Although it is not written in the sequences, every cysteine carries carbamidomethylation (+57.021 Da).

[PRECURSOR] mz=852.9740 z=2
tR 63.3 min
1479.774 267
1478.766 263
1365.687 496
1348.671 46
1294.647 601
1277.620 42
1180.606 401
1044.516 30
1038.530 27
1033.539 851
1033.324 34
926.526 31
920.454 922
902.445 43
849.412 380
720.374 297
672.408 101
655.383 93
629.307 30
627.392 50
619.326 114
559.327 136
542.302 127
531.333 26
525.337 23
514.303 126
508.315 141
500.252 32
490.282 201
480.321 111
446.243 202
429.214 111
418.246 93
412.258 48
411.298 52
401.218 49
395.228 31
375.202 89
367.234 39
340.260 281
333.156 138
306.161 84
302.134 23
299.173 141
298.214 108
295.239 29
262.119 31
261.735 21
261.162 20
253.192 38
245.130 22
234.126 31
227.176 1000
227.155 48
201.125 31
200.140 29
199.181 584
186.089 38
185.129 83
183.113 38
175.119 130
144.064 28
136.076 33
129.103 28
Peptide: ILLANFLAQ[+0.9840]TEALMR
Conf.: high, 99%
Modifications: deamidation on Q9
Elemental formula: C77H129N19O22S
Monoisotopic mass: 1703.9280 Da
Bond coverage: 12 of 14
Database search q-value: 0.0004
Protein match: Glucose-6-phosphate isomerase (GPI, P06744)
Taxon: Homo sapiens
Neutral mass: 1703.933 Da
Stretches of unproven order: A12-L13
Peak labels: 175.119 -> y1 +R; 306.161 -> y2 +M; 490.282 -> y4 +AL; 619.326 -> y5 +E; 720.374 -> y6 +T; 849.412 -> y7 +Q[+0.9840]; 920.454 -> y8 +A; 1033.539 -> y9 +L; 1180.606 -> y10 +F; 1294.647 -> y11 +N; 1365.687 -> y12 +A; 1478.766 -> y13 +L; 227.176 -> b2 +IL; 340.260 -> b3 +L; 411.298 -> b4 +A; 525.337 -> b5 +N; 672.408 -> b6 +F; 902.445 -> y8-H2O; 1277.620 -> y11-NH3; 1348.671 -> y12-NH3; 508.315 -> b5-NH3; 655.383 -> b6-NH3; 199.181 -> a2; 185.129 -> int. LA; 186.089 -> int. AN; 234.126 -> int. NF-CO; 245.130 -> int. LM; 261.162 -> int. FL; 262.119 -> int. NF; 298.214 -> int. LLA; 299.173 -> int. LAN; 302.134 -> int. AQ[+0.9840]T; 333.156 -> int. ANF; 375.202 -> int. NFL; 412.258 -> int. LLAN; 446.243 -> int. LANF; 1479.774 -> y13 M+1

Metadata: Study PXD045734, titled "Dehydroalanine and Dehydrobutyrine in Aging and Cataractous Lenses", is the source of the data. Sample origin: Homo sapiens. The digesting enzyme was trypsin. Instrument: Q Exactive; fragmentation: HCD.